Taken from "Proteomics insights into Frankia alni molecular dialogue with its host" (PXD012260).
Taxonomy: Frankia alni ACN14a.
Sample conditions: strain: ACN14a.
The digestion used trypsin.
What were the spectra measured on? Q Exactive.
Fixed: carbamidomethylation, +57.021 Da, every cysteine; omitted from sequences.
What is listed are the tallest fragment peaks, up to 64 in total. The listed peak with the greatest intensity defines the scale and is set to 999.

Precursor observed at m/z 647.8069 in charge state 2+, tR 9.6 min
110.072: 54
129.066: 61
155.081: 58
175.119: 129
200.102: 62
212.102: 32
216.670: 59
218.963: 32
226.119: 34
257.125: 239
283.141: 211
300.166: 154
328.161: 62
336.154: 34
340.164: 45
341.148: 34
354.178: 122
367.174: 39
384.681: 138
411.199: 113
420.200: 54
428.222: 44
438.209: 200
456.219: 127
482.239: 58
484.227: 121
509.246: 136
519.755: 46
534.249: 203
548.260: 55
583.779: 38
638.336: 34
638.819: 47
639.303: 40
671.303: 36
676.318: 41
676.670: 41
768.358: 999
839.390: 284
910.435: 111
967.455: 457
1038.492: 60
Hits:
1. AGAGAGAAPHGGGGMR, probability 99%
Modified residues: none
Precursor mass error: -0.3 ppm
Intensity explained: 80%
Bond coverage: 11 of 15
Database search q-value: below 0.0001
Source protein: acetyl-CoA carboxytransferase (FRAAL1154, Q0RRK2)
Residues: 307-322
Neutral mass: 1293.599 Da
Residues the ladder does not order: A1-G2, G13-M15
Assigned peaks:
110.072: 54 imm H
129.066: 61 b2
155.081: 58 ?
175.119: 129 y1
200.102: 62 b3
212.102: 32 ?
216.670: 59 ?
218.963: 32 ?
226.119: 34 ?
257.125: 239 b4
283.141: 211 ?
300.166: 154 a5
328.161: 62 b5
336.154: 34 ?
340.164: 45 ?
341.148: 34 ?
354.178: 122 ?
367.174: 39 b6-H2O
384.681: 138 y8^2+
411.199: 113 ?
420.200: 54 y4
428.222: 44 a7
438.209: 200 b12^2+
456.219: 127 b7
482.239: 58 ?
484.227: 121 y11^2+
509.246: 136 b8-H2O
519.755: 46 y12^2+
534.249: 203 y6
548.260: 55 y13^2+
583.779: 38 y14^2+
638.336: 34 ?
638.819: 47 ?
639.303: 40 p-NH3^2+
671.303: 36 y7
676.318: 41 ?
676.670: 41 ?
768.358: 999 y8
839.390: 284 y9
910.435: 111 y10
967.455: 457 y11
1038.492: 60 y12